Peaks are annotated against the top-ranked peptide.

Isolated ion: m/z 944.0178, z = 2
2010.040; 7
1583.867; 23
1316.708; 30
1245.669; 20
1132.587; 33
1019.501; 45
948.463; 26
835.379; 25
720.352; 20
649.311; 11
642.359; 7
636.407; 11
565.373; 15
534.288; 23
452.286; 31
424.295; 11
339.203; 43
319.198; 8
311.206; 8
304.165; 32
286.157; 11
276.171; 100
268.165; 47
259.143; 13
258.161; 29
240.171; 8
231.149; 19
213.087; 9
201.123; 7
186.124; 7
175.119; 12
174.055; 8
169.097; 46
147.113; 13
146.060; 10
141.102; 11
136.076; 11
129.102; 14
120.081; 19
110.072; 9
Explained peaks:
  129.102 y1-H2O+
  141.102 internal PA-CO
  147.113 y1+
  169.097 internal PA
  201.123 y2-NH3+
  268.165 internal PAV
  276.171 a2+
  286.157 b2-H2O+
  304.165 b2+
  319.198 y3+
  339.203 internal PAVA
  452.286 internal PAVAL
  534.288 y5+
  565.373 internal PAVALL
  642.359 b6+
  649.311 y6+
  720.352 y7+
  835.379 y8+
  948.463 y9+
  1019.501 y10+
  1132.587 y11+
  1245.669 y12+
  1316.708 y13+
  1583.867 y16+
Leading candidate: W[+3.9949]IPAVALLALDADSQTAK [90%]
Molecular formula: C85H139N21O27; Explained intensity: 77%; Backbone bonds with an ion: 12 of 17; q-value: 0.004; Precursor neutral mass: 1886.021 Da

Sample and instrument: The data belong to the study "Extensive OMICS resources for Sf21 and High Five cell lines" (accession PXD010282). Species listed for the study: Spodoptera frugiperda and Trichoplusia ni. Recorded for this sample: strain: Sf21; material: cells; extract: tryptic peptides, high pH reversed-phase prefractionated; method: MaxQuant Andromeda peak list, HCD FTMS. The digestion used trypsin. Where isotope peaks gave a fragment's charge, it was converted to its singly charged m/z.